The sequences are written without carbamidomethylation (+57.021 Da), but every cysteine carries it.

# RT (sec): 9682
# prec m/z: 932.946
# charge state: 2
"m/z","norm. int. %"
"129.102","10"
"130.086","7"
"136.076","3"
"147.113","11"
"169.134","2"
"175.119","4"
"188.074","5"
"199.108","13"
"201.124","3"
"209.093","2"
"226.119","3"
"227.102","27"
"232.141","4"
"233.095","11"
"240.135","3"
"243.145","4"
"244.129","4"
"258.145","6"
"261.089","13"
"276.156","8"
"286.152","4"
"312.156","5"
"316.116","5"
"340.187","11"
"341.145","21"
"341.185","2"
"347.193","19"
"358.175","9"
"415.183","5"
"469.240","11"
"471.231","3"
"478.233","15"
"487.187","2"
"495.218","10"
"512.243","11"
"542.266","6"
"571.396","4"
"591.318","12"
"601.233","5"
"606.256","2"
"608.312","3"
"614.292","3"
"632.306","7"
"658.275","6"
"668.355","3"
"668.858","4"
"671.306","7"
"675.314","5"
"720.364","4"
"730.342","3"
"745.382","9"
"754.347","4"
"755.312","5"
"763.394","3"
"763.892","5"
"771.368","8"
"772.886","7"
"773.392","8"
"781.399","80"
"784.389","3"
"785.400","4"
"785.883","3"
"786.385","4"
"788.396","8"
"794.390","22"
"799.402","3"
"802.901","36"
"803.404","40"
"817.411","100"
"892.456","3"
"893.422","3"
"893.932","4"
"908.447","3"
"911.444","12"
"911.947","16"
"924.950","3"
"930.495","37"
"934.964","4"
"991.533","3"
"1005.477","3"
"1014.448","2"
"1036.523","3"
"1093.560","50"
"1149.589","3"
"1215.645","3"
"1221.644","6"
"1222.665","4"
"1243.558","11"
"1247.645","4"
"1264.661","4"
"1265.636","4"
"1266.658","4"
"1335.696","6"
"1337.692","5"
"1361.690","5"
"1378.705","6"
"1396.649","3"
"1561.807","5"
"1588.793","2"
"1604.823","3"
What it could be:
- MEPENK[+43.0058]YLPELMAEK | almost certain, 99%
PTMs: carbamylation on K6
Chemical formula: C81H129N19O27S2
Cleavages seen: 12 of 14
Source protein: KH domain-containing, RNA-binding, signal transduction-associated protein 1 (KHDRBS1, Q07666)
Species: Homo sapiens
Measured neutral mass: 1863.877 Da
Order not shown by the fragments: M1-E2, P3-E4
Labelled peaks: 129.102 y(1)-H2O, 130.086 y(1)-NH3, 136.076 immonium Y, 147.113 y(1), 199.108 internal-EP-CO, 209.093 internal-EP-H2O, 227.102 internal-EP, 233.095 a(2), 258.145 y(2)-H2O, 261.089 b(2), 276.156 y(2), 286.152 internal-NK[+43.0058], 340.187 internal-LPE, 341.145 internal-PEN, 347.193 y(3), 471.231 internal-PELM, 478.233 y(4), 487.187 b(4), 542.266 internal-PELMA, 591.318 y(5), 601.233 b(5), 671.306 internal-PELMAE, 675.314 internal-PENK[+43.0058]Y, 720.364 y(6), 755.312 b(6)-NH3, 788.396 internal-PENK[+43.0058]YL, 794.390 y(13)-NH3++, 799.402 y(7)-H2O, 802.901 y(13)++, 803.404 y(13)++ 13C, 817.411 y(7), 930.495 y(8), 1093.560 y(9), 1247.645 y(10)-NH3, 1264.661 y(10), 1361.690 y(11)-NH3, 1378.705 y(11)

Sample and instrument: The sample was obtained from Homo sapiens. The sample: strain: LoVo. The peptides come from proteins digested with trypsin. These are HCD spectra.